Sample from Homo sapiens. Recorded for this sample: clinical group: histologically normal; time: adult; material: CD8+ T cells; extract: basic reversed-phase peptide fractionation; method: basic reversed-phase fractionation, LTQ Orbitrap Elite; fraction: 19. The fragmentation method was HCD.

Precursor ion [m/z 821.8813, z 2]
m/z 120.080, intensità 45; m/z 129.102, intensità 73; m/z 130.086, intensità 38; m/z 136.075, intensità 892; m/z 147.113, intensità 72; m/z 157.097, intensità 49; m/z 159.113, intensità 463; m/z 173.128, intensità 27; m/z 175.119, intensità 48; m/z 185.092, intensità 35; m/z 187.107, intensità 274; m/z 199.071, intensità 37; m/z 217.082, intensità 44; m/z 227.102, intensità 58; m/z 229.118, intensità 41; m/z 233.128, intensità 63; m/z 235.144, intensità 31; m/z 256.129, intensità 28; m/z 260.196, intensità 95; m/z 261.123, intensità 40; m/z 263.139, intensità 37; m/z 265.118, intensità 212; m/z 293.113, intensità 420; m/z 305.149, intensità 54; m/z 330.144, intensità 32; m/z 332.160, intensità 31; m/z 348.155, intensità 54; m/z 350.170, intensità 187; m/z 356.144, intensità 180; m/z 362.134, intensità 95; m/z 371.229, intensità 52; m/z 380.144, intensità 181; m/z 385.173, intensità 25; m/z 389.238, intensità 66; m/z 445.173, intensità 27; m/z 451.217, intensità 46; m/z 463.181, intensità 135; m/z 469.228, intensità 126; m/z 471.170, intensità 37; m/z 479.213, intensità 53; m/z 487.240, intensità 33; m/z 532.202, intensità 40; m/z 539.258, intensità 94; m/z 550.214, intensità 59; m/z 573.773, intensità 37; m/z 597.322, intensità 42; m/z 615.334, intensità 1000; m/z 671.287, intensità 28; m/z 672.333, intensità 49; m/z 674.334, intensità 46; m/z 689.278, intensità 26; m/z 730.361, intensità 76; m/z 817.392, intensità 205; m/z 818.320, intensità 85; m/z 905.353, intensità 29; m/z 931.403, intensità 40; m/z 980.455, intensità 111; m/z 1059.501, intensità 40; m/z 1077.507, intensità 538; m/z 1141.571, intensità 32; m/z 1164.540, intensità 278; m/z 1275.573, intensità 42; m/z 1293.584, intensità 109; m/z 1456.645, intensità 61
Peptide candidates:
* SVYESPYSDPEELK	secure, 99%
Formula: C73H107N15O28
Monoisotopic mass: 1641.7410 Da
Error: +4.3 ppm
Source protein: Tyrosine-protein kinase ZAP-70 (ZAP70, P43403)
Residues: 313-326
Organism: Homo sapiens
Measured neutral mass: 1641.748 Da
Residues whose order the peaks leave open: S1-V2, P10-E11
Interpreted peaks:
- y1-H2O, 129.102
- y1-NH3, 130.086
- imm Y, 136.075
- y1, 147.113
- int. SP-CO, 157.097
- a2, 159.113
- int. SP, 185.092
- b2, 187.107
- int. ES-H2O, 199.071
- int. ES, 217.082
- int. PE, 227.102
- int. PY-CO, 233.128
- int. VY-CO, 235.144
- y2, 260.196
- int. PY, 261.123
- int. VY, 263.139
- int. YE-CO, 265.118
- int. YE, 293.113
- int. SPY-H2O, 330.144
- b3-H2O, 332.160
- int. SPY, 348.155
- b3, 350.170
- int. PEE, 356.144
- int. YES-H2O, 362.134
- y3-H2O, 371.229
- int. YES, 380.144
- y3, 389.238
- a4, 451.217
- int. PYSD, 463.181
- int. PEEL, 469.228
- int. DPEE, 471.170
- b4, 479.213
- y9(2+), 539.258
- y10-H2O(2+), 573.773
- y5-H2O, 597.322
- y5, 615.334
- int. PYSDPE, 689.278
- y6, 730.361
- y7, 817.392
- y8, 980.455
- y9-H2O, 1059.501
- y9, 1077.507
- y10, 1164.540
- y11-H2O, 1275.573
- y11, 1293.584
- y12, 1456.645